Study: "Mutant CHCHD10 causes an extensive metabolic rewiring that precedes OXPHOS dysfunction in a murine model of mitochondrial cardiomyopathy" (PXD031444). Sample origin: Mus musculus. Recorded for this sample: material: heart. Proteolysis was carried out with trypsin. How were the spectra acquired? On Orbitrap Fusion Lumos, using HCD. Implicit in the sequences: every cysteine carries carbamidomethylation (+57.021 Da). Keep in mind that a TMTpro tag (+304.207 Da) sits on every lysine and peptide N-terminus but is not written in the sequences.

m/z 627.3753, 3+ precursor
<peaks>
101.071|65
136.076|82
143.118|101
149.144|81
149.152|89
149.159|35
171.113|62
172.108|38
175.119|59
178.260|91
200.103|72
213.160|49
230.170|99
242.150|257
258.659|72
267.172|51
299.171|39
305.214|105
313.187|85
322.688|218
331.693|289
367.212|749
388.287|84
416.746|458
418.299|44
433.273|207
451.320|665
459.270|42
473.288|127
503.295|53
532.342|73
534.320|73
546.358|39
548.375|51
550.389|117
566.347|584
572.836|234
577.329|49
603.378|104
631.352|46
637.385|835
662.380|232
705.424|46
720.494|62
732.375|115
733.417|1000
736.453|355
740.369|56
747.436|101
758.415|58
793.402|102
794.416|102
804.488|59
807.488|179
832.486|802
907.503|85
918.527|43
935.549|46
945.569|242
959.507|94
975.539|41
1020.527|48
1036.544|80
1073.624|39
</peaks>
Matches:
* QTQAVLQAVADK (0.99)
Modifications: only the fixed ones
Formula: C70[13C]14H144N18[15N]4O25
Bond coverage: 11 of 11
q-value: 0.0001
Species: Mus musculus
Neutral mass: 1879.104 Da
Stretches of unproven order: none
Annotated peaks: b(4) = 733.417 | y(3) = 637.385 | b(5) = 832.486 | y(1) = 451.320 | y(2) = 566.347 | y(4) = 736.453 | internal LQ = 242.150 | b(6) = 945.569 | b(3) = 662.380 | b(1) = 433.273 | y(5) = 807.488 | tag ion = 305.214 | internal AV-CO = 143.118 | internal LQA = 313.187 | b(2) = 534.320 | internal QA = 200.103 | imm. Q = 101.071 | internal AV = 171.113 | a(5) = 804.488 | internal VL = 213.160 | y(6) = 935.549 | a(4) = 705.424 | y(6)-NH3 = 918.527 | y(6)-H2O 2+ = 459.270 | internal QAV = 299.171 | b(7) = 1073.624 | internal QA-CO = 172.108
Apparently also in the isolation window: LNTNVELYQSLQR/3 at m/z 628.02, with y(1) = 175.119 | y(4) = 503.295 | b(2) = 532.342 | y(5) = 631.352 | b(4) = 747.436 | y(6) = 794.416 | y(7) = 907.503 | b(6) = 975.539 | y(8) = 1036.544